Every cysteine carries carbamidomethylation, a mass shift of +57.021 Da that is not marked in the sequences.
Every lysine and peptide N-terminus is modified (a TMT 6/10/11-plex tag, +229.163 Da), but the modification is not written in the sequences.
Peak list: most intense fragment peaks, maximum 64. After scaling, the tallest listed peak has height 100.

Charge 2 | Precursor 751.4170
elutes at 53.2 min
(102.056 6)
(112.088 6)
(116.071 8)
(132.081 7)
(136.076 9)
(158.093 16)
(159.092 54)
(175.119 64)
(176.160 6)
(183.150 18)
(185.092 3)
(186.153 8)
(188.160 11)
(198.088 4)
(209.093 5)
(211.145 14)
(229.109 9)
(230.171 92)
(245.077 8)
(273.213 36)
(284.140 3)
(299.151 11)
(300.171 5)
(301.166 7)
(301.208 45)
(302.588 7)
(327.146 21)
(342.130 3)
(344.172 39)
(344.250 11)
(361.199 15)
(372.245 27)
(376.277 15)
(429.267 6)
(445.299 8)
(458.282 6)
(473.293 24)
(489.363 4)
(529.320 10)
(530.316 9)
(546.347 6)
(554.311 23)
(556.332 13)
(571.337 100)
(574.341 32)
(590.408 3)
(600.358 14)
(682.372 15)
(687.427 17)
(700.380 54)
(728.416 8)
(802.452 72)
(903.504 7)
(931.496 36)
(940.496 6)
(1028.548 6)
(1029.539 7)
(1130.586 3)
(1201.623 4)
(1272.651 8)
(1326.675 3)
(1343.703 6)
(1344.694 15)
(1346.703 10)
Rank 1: AATTLDEPIWR (99%)
Modified residues: only the fixed ones | Molecular formula: C65[13C]4H109N16[15N]O20 | Error: +3.7 ppm | Intensity explained: 79% | Bonds covered: 10 of 10 | Source protein: Synaptopodin 2-like protein (Synpo2l, Q8BWB1) | Position in protein: 910-920 | Protein's organism: Mus musculus | Observed mass: 1500.819 Da
Assignments:
ion	m/z
immonium E	102.056
immonium R-NH3	112.088
y1-NH3	158.093
immonium W	159.092
y1	175.119
internal PI-CO	183.150
internal PI	211.145
whole tag	230.171
internal DE	245.077
a1	273.213
internal IW	300.171
b1	301.208
internal DEP	342.130
y2-NH3	344.172
a2	344.250
y2	361.199
b2	372.245
a3	445.299
b3	473.293
a4	546.347
y4-NH3	554.311
b4-H2O	556.332
y4	571.337
b4	574.341
y5-H2O	682.372
b5	687.427
y5	700.380
b6	802.452
a7	903.504
b7	931.496
b8	1028.548
y8	1029.539
y9	1130.586
y10	1201.623

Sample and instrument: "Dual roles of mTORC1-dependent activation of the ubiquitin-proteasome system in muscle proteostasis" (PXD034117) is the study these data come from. The origin of the sample is Mus musculus. Proteolysis: trypsin. The experiment used Q Exactive HF as its mass spectrometer.